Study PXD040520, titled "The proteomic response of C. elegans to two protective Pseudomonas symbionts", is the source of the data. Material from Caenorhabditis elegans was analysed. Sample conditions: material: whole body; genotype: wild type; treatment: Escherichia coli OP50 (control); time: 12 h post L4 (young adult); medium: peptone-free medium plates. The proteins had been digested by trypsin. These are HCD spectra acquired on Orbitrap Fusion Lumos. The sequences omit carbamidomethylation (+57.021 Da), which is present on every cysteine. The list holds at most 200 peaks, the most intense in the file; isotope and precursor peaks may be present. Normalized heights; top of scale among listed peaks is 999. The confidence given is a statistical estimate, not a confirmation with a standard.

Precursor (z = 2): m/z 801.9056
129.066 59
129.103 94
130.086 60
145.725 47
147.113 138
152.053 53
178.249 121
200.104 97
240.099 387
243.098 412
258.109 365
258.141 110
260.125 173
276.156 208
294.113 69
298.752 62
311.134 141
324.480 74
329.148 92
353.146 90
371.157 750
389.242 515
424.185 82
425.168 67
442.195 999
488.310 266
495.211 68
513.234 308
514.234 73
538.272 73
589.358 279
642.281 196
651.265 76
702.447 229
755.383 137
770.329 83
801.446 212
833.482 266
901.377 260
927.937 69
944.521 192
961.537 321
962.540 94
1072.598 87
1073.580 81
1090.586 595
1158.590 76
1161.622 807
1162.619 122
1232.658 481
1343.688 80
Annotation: 147.113 is y1 +K, 276.156 is y2 +E, 389.242 is y3 +L, 488.310 is y4 +V, 589.358 is y5 +T, 702.447 is y6 +L, 833.482 is y7 +M, 961.537 is y8 +Q, 1090.586 is y9 +E, 1161.622 is y10 +A, 1232.658 is y11 +A, 243.098 is b2 +[Acetyl]-AE, 371.157 is b3 +Q, 442.195 is b4 +A, 513.234 is b5 +A, 642.281 is b6 +E, 770.329 is b7 +Q, 901.377 is b8 +M, 129.103 is y1-H2O, 130.086 is y1-NH3, 944.521 is y8-NH3, 1343.688 is y12-NH3, 353.146 is b3-H2O, 424.185 is b4-H2O, 425.168 is b4-NH3, 200.104 is internal QA, 240.099 is internal EQ-H2O, 258.109 is internal EQ, 311.134 is internal EQA-H2O, 329.148 is internal EQA, 514.234 is b5 iso1, 962.540 is y8 iso1, 1162.619 is y10 iso1
Candidates:
  [Acetyl]-AEQAAEQMLTVLEK	99%
Molecular formula: C68H115N17O25S
Calculated mass: 1601.7971 Da
Precursor mass error: -0.3 ppm
Cleavages seen: 12 of 13
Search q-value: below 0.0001
Protein: Importin N-terminal domain-containing protein (imb-1, Q9BIB8)
Protein positions: 2-15
Species: Caenorhabditis elegans
Measured neutral mass: 1601.797 Da
Order not fixed by the main ion series: A1-E2